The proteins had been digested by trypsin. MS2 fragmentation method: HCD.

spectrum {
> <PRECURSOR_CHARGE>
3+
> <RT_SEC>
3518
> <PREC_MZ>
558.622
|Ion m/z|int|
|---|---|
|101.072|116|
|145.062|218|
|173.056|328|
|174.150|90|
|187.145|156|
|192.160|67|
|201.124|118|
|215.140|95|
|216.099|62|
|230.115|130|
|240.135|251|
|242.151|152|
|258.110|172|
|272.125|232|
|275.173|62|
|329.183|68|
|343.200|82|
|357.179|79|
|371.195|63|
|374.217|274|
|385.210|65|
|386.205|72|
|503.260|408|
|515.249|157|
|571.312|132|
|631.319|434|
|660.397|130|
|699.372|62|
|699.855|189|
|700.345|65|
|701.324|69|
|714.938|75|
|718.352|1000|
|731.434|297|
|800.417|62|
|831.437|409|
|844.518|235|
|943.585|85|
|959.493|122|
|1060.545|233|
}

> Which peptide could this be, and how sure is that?
- [+43.0058]-TLQEVTQLSQEAQR - 99%

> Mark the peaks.
718.35 (y6), 631.32 (y5), 831.44 (y7), 503.26 (y4), 374.22 (y3), 240.14 (b2-H2O), 1060.55 (y9), 145.06 (b1), 699.86 (y12-H2O 2+), 258.11 (internal-QE), 515.25 (b4), 242.15 (internal-LQ), 230.12 (internal-TQ), 959.49 (y8), 201.12 (internal-VT), 101.07 (imm. Q), 343.20 (internal-TQL), 357.18 (internal-QEV), 386.21 (b3), 701.32 (y6-NH3), 329.18 (internal-VTQ), 700.35 (y6-H2O), 371.20 (internal-LQE), 216.10 (internal-SQ)

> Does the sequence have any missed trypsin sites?
No missed cleavages.

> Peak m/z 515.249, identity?
The signal at m/z 515.249 corresponds to b4, namely the first 4 residues (TLQE), charge 1+.

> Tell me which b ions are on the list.
b1, b3 and b4.